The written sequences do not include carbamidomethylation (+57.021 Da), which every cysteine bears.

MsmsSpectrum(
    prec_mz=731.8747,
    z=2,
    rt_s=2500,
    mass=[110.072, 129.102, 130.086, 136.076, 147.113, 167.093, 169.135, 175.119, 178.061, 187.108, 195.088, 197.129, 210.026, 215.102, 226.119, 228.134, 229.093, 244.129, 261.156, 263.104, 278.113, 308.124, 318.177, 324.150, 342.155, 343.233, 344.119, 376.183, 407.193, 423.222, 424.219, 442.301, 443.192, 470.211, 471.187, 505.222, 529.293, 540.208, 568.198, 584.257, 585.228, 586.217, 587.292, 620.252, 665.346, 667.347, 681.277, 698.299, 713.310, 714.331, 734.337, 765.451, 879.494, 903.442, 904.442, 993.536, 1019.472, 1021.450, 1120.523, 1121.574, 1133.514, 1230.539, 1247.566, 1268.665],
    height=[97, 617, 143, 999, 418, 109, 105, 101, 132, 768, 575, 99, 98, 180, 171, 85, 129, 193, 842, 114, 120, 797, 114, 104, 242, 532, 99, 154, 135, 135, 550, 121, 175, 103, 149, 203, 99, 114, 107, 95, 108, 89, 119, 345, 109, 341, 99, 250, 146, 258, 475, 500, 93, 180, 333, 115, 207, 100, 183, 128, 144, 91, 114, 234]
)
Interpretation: GHFQNNPPEVPVK
Posterior probability: 99%
Not ruled out: nothing close
PTMs: none | Formula: C66H99N19O19 | Calculated monoisotopic mass: 1461.7365 Da | Taxon: Segatella baroniae | Residues the ladder does not order: G1-H2, P7-E9, P11-V12
Peak assignments:
129.102,y1-H2O
195.088,b2
343.233,y3
765.451,y7
147.113,y1
698.299,b6
342.155,b3
1268.665,y11
1120.523,b10
130.086,y1-NH3
423.222,internal PPEV
442.301,y4
993.536,y9
167.093,a2
470.211,b4
1021.450,b9
681.277,b6-NH3
110.072,H immonium
584.257,b5
879.494,y8
Probable second peptide in the scan: DVNNDGIIDENDK, charge 2, m/z 730.83; its peaks: b2 215.102, y3 376.183, b4 443.192, y4 505.222, y5 620.252, y8 903.442

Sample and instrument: The sample derives from Segatella baroniae B14. Sample conditions: strain: B14; material: cells; medium: M2-B. The proteins underwent trypsin digestion. Acquisition: HCD on Q Exactive HF.